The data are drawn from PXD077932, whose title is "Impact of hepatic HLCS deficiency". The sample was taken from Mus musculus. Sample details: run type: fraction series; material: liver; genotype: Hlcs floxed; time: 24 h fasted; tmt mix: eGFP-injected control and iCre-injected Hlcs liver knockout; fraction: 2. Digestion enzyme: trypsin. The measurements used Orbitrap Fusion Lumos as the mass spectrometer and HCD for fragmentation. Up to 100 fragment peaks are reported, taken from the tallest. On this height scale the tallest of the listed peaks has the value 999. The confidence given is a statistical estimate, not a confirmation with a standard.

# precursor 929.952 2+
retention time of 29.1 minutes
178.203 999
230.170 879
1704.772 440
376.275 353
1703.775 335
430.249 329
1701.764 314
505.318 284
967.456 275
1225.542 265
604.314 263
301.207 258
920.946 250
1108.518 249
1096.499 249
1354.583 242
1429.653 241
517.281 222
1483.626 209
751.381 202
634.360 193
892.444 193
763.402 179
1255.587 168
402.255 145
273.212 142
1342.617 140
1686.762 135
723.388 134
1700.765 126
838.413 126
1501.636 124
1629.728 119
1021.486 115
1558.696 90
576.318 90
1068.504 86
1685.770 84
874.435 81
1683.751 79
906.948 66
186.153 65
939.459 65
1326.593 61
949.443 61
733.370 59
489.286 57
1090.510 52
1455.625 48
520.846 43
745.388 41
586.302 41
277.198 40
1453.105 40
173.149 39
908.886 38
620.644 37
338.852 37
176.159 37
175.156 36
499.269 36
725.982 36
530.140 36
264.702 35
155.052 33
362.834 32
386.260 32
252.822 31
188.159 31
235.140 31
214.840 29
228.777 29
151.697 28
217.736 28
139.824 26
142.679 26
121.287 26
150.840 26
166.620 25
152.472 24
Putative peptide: [+229.1629]-AESSFSEEEEEK[+229.1629]
Probability correct: 99%
Modified residues: a TMT 6/10/11-plex tag on the N-terminus and a TMT 6/10/11-plex tag on K12 | Molecular formula: C73[13C]8H125N15[15N]2O32 | Calculated monoisotopic mass: 1857.8886 Da | Source protein: COMM domain-containing protein 10 (Commd10, Q8JZY2) | Location: 45-56
Peaks accounted for: y_1 376.275, y_2 505.318, y_3 634.360, y_4 763.402, y_5 892.444, y_6 1021.486, y_7 1108.518, y_8 1255.587, y_9 1342.617, y_10 1429.653, y_11 1558.696, b_1 301.207, b_2 430.249, b_3 517.281, b_4 604.314, b_5 751.381, b_6 838.413, b_7 967.456, b_8 1096.499, b_9 1225.542, b_10 1354.583, b_11 1483.626, y_4-H2O 745.388, y_5-H2O 874.435, y_7-H2O 1090.510, b_3-H2O 499.269, b_4-H2O 586.302, b_5-H2O 733.370, b_7-H2O 949.443, a_1 273.212, a_2 402.255, a_3 489.286, a_4 576.318, a_5 723.388, a_7 939.459, a_8 1068.504, a_10 1326.593, a_11 1455.625, prec-H2O^2+ 920.946, whole tag 230.170